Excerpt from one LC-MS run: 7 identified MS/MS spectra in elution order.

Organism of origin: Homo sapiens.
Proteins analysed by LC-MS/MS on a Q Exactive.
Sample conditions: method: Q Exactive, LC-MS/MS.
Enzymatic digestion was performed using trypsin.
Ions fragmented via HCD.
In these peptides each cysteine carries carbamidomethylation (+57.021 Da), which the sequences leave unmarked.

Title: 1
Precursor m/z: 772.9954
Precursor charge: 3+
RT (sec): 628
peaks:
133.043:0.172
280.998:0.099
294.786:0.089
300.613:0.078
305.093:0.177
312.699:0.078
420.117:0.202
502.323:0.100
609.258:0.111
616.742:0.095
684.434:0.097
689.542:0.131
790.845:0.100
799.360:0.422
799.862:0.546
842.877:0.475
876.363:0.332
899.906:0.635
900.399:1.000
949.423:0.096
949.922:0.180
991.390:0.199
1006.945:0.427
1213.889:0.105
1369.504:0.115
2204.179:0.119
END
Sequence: SGCDVNSPRQPGAN[Deamidated]GEGEEEAR
Estimated confidence: 90%
Next best: none
PTMs: deamidation on N14 | Explained intensity: 64% | Protein: Rabankyrin-5 (ANKFY1, Q9P2R3)
Ion assignments: 876.36: y8; 991.39: y9; 799.36: y15^2; 842.88: y16^2; 899.91: y17^2; 949.42: y18^2; 1006.95: y19^2; 305.09: b3; 420.12: b4; 790.85: y15-17^2; 133.04: immonium C(cam); 799.86: y15^2 iso1; 949.92: y18^2 iso1

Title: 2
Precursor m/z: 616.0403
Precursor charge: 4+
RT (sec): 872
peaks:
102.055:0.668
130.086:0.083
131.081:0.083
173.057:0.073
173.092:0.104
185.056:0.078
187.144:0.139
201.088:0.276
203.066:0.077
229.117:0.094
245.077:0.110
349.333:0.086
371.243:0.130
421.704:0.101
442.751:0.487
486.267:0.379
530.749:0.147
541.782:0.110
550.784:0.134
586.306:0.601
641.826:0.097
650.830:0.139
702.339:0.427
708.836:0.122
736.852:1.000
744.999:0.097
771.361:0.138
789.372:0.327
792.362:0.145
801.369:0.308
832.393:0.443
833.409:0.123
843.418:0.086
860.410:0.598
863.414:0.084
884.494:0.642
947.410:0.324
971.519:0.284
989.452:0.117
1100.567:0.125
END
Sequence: TLRESDSAEGDEAESPEQQVRK
Estimated confidence: 90%
Next best: none
PTMs: none | Explained intensity: 82% | Protein: DENN domain-containing protein 1A (DENND1A, Q8TEH3)
Ion assignments: 884.49: y7; 442.75: y7^2; 971.52: y8; 486.27: y8^2; 1100.57: y9; 550.78: y9^2; 586.31: y10^2; 650.83: y11^2; 736.85: y13^2; 801.37: y14^2; 371.24: b3; 702.34: b6; 789.37: b7; 860.41: b8; 989.45: b9; 130.09: y1-17; 541.78: y9-18^2; 641.83: y11-18^2; 792.36: y14-18^2; 771.36: b7-18; 421.70: b8-18^2; 187.14: a2; 173.06: internal-GD; 173.09: internal-AE-28; 185.06: internal-SD-18; 201.09: internal-AE; 203.07: internal-SD; 245.08: internal-DE; 102.06: immonium E

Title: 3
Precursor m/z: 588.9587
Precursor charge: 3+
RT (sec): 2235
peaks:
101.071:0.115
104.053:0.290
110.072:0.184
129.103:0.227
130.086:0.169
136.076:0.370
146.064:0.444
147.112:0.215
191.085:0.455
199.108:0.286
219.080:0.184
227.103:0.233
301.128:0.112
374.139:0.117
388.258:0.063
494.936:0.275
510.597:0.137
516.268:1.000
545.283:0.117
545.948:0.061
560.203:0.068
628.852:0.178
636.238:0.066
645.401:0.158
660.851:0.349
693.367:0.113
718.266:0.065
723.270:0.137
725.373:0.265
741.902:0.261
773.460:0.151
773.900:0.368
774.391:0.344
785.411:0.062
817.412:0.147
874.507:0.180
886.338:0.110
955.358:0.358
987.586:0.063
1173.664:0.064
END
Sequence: MSPEM[Oxidation]GELTQTRLQK
Estimated confidence: 99%
Next best: none
PTMs: oxidation on M5 | Explained intensity: 61% | Protein: 6-phosphofructo-2-kinase/fructose-2,6-bisphosphatase 1 (PFKFB1, P16118)
Ion assignments: 147.11: y1; 388.26: y3; 645.40: y5; 773.46: y6; 874.51: y7; 987.59: y8; 1173.66: y10; 660.85: y11^2; 725.37: y12^2; 773.90: y13^2; 516.27: y13^3; 817.41: y14^2; 219.08: b2; 129.10: y1-18; 130.09: y1-17; 628.85: y11-64^2; 693.37: y12-64^2; 741.90: y13-64^2; 785.41: y14-64^2; 191.09: a2; 374.14: internal-PEM[Oxidation]; 560.20: internal-PEM[Oxidation]GE; 101.07: immonium Q; 104.05: immonium M

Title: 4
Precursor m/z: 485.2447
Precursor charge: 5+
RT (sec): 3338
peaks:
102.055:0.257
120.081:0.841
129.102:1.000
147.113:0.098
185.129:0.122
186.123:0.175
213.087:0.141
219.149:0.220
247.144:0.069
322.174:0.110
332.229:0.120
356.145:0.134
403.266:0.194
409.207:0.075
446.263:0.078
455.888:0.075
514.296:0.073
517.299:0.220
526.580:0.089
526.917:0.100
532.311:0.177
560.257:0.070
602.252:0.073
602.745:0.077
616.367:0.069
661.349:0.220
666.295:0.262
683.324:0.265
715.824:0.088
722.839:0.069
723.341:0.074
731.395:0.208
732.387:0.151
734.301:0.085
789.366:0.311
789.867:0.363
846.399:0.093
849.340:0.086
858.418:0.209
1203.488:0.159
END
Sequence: FVKPGAEN[Deamidated]SRDYPDLAEEAGKK
Estimated confidence: 90%
Next best: none
PTMs: deamidation on N8 | Explained intensity: 73% | Protein: Sterol carrier protein 2 (SCP2, P22307)
Ion assignments: 147.11: y1; 332.23: y3; 403.27: y4; 532.31: y5; 661.35: y6; 732.39: y7; 247.14: b2; 683.32: b12^2; 455.89: b12^3; 789.37: b14^2; 526.58: b14^3; 129.10: y1-18; 514.30: y5-18; 322.17: y6-18^2; 722.84: b13-18^2; 723.34: b13-17^2; 219.15: a2; 185.13: internal-LA; 186.12: internal-GK; 213.09: internal-PD; 102.06: immonium E; 120.08: immonium F; 526.92: b14^3 iso1; 789.87: b14^2 iso1

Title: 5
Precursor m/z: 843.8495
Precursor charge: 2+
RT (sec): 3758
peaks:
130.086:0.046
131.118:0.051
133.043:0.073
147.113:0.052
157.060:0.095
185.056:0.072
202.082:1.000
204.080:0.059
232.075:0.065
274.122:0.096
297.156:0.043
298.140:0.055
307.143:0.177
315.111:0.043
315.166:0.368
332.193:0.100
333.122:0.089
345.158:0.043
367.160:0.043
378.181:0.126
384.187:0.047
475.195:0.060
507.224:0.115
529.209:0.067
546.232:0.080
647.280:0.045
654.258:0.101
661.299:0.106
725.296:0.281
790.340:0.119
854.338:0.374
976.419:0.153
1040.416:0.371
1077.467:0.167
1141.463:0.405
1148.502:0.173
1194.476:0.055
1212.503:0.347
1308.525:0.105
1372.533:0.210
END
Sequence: SNLCATWEAM[Oxidation]EACK
Estimated confidence: 99%
Next best: none
PTMs: oxidation on M10 | Explained intensity: 94% | Protein: Aldo-keto reductase family 1 member D1 (AKR1D1, P51857)
Ion assignments: 147.11: y1; 307.14: y2; 378.18: y3; 507.22: y4; 654.26: y5; 725.30: y6; 854.34: y7; 1040.42: y8; 1141.46: y9; 1212.50: y10; 1372.53: y11; 202.08: b2; 315.17: b3; 475.20: b4; 546.23: b5; 647.28: b6; 130.09: y1-17; 661.30: y6-64; 790.34: y7-64; 976.42: y8-64; 1077.47: y9-64; 1148.50: y10-64; 1308.53: y11-64; 185.06: b2-17; 297.16: b3-18; 298.14: b3-17; 529.21: b5-17; 204.08: internal-CA-28; 232.08: internal-CA; 274.12: internal-LC; 315.11: internal-CAT-18; 333.12: internal-CAT; 345.16: internal-LCA; 133.04: immonium C(cam)

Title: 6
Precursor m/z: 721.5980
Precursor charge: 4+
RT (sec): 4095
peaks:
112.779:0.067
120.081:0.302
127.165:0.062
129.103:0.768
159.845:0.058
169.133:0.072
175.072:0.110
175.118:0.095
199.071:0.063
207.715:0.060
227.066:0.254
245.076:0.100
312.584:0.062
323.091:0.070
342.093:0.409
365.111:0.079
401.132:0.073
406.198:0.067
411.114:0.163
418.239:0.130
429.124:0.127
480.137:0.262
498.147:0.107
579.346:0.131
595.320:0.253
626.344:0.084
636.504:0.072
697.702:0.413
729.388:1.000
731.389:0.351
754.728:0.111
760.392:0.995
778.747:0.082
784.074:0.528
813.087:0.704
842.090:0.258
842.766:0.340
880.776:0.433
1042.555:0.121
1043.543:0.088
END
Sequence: EDDSSASTSQSTRAASIFGGAKPVDTAAR
Estimated confidence: 90%
Next best: none
PTMs: none | Explained intensity: 65% | Protein: Eukaryotic translation initiation factor 4B (EIF4B, P23588)
Ion assignments: 175.12: y1; 418.24: y4; 729.39: y7; 1042.56: y11; 595.32: y12^2; 697.70: y21^3; 731.39: y22^3; 760.39: y23^3; 784.07: y24^3; 813.09: y25^3; 842.09: y26^3; 245.08: b2; 227.07: b2-18; 342.09: b3-18; 429.12: b4-18; 175.07: internal-SS; 120.08: immonium F

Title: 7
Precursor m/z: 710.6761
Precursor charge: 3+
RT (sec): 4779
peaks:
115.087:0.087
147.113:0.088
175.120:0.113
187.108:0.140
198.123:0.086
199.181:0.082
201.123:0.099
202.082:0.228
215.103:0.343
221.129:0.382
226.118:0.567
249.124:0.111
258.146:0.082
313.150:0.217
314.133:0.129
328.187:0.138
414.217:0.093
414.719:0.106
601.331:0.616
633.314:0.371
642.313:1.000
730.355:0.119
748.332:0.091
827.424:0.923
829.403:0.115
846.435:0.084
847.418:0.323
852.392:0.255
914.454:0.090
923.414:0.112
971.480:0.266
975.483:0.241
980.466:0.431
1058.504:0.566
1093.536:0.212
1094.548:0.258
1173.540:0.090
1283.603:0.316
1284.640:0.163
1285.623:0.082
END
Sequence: NSSQSLMVPQSGSPEPESIR
Estimated confidence: 90%
Next best: none
PTMs: none | Explained intensity: 56% | Protein: Multiple PDZ domain protein (MPDZ, O75970)
Ion assignments: 175.12: y1; 601.33: y5; 827.42: y7; 414.22: y7^2; 914.45: y8; 971.48: y9; 1058.50: y10; 642.31: y12^2; 202.08: b2; 748.33: b7; 633.31: y12-18^2; 198.12: internal-PQ-28; 201.12: internal-SL; 226.12: internal-PQ; 313.15: internal-PQS; 314.13: internal-SPE